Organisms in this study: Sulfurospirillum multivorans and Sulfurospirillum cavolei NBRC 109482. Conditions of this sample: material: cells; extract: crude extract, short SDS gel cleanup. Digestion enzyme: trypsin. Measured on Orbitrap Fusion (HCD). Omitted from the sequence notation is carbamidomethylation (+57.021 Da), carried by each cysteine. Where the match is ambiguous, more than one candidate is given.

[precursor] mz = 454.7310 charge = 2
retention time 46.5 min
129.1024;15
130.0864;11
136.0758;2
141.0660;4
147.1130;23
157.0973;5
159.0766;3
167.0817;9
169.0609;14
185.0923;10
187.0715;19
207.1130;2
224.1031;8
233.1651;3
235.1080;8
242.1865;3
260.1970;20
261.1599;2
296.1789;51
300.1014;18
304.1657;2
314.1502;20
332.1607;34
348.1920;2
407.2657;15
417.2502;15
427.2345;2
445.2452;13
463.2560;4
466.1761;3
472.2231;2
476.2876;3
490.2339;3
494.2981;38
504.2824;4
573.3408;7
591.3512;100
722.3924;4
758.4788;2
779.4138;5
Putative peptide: EGMPSFLK (prob. 99%)
Precursor mass error: +0.1 ppm; Cleavages seen: 7 of 7; Residues the ladder does not order: none
Ion assignments:
  129.1024 y1-H2O
  130.0864 y1-NH3
  147.1130 y1
  157.0973 PS-CO internal
  159.0766 a2
  167.0817 PS-H2O internal
  169.0609 b2-H2O
  185.0923 PS internal
  187.0715 b2
  207.1130 SF-CO internal
  233.1651 FL-CO internal
  235.1080 SF internal
  242.1865 y2-H2O
  260.1970 y2
  261.1599 FL internal
  296.1789 y5²⁺
  300.1014 b3-H2O
  314.1502 PSF-H2O internal
  332.1607 PSF internal
  348.1920 SFL internal
  407.2657 y3
  445.2452 PSFL internal
  476.2876 y4-H2O
  494.2981 y4
  573.3408 y5-H2O
  591.3512 y5
  722.3924 y6
  779.4138 y7